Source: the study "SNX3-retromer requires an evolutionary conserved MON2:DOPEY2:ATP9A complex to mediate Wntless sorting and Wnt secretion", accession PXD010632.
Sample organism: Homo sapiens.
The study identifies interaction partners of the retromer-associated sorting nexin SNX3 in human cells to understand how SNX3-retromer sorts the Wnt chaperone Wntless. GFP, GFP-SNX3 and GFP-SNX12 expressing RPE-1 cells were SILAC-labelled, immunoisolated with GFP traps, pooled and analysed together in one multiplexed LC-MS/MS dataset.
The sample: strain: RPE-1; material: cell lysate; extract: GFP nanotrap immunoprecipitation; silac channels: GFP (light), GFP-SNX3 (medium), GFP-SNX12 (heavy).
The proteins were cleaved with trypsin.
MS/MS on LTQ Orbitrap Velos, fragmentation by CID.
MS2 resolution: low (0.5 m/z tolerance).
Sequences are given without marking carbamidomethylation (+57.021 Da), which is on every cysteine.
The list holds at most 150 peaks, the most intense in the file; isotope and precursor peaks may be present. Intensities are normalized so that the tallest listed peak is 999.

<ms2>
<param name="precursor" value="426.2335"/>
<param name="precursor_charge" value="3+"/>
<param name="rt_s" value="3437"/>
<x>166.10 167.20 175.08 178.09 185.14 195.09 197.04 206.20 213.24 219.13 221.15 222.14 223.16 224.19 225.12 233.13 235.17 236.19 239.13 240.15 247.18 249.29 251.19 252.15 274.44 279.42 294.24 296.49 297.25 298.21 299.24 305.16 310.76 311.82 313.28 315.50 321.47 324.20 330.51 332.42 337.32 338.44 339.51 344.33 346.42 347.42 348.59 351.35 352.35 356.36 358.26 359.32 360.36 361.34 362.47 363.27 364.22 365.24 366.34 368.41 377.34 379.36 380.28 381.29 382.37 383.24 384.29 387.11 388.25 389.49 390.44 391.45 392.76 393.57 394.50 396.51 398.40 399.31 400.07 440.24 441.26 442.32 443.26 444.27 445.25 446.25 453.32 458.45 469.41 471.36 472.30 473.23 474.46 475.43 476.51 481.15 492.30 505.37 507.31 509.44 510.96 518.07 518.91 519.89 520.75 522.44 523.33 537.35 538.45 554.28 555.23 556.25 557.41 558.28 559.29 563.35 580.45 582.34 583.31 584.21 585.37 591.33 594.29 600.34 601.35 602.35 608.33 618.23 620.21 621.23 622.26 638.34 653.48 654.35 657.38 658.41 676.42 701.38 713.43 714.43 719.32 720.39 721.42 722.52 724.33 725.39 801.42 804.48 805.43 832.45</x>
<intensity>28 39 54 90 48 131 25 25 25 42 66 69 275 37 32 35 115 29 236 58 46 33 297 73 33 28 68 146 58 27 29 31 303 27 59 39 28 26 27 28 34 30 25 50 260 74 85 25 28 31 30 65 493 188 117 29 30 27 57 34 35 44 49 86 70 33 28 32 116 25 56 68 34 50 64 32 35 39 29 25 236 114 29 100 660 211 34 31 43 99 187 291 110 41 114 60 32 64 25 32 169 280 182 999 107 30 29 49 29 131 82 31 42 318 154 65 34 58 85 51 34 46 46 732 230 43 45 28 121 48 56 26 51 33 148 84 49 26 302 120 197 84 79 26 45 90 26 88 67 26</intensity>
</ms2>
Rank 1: THPHFVIPYR(+10) (almost certain)
Elemental formula: C55[13C]6H87N13[15N]4O13
Explained intensity: 35%
Bond coverage: 7 of 9
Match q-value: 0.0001
Species: Homo sapiens
Precursor neutral mass: 1275.679 Da
Labelled peaks: 185.14 y(1), 223.16 y(3)++, 239.13 b(2), 310.76 b(5)++, 360.36 b(6)++, 445.25 y(3), 446.25 y(3) isotope, 471.36 y(7)++, 473.23 b(4), 519.89 y(8)++, 558.28 y(4), 559.29 y(4) isotope, 620.21 b(5), 621.23 b(5) isotope, 657.38 y(5), 658.41 y(5) isotope, 719.32 b(6), 720.39 b(6) isotope, 804.48 y(6), 832.45 b(7)